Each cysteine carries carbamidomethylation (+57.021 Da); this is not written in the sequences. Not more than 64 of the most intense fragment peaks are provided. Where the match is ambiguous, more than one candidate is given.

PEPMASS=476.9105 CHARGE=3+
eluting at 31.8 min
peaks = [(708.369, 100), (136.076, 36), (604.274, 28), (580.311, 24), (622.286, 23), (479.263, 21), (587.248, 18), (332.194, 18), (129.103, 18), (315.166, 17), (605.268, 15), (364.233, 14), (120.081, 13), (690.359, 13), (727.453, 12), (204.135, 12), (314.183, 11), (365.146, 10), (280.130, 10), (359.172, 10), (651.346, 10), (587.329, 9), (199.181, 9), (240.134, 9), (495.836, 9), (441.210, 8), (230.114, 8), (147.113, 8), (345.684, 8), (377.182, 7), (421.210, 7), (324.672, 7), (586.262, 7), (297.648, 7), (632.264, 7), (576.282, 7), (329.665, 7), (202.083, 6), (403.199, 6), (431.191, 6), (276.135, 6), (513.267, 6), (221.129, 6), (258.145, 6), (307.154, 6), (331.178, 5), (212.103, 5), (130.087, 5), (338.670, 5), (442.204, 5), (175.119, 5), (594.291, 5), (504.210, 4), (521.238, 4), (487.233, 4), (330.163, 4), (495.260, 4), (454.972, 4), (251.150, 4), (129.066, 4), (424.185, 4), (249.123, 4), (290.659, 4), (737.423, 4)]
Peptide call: EKSNYVGATFQGK (confident, 99%)
Chemical formula: C63H97N17O21
Monoisotopic mass: 1427.7045 Da
Matched intensity: 65%
Bonds covered: 10 of 12
From protein: Disintegrin and metalloproteinase domain-containing protein 2 (ADAM2, Q99965)
Location: 273-285
Taxon: Homo sapiens
Observed mass: 1427.710 Da
Order not fixed by the main ion series: E1-K2, S3-N4
Assigned peaks: 120.08 = imm(F); 129.07 = GA internal; 129.10 = y1-H2O; 130.09 = y1-NH3; 136.08 = imm(Y); 147.11 = y1; 202.08 = SN internal; 204.14 = y2; 221.13 = TF-CO internal; 230.11 = b4²⁺; 240.13 = y4²⁺; 249.12 = TF internal; 258.15 = b2; 276.14 = FQ internal; 290.66 = y5²⁺; 314.18 = y3-H2O; 315.17 = y3-NH3; 332.19 = y3; 345.68 = y7-H2O²⁺; 365.15 = SNY internal; 377.18 = NYV internal; 441.21 = b4-H2O; 479.26 = y4; 580.31 = y5; 594.29 = a5; 604.27 = b5-H2O; 622.29 = b5; 651.35 = y6; 690.36 = y7-H2O; 708.37 = y7

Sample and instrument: Species: Homo sapiens. Enzymatic digestion was performed using trypsin. The data were collected using HCD fragmentation.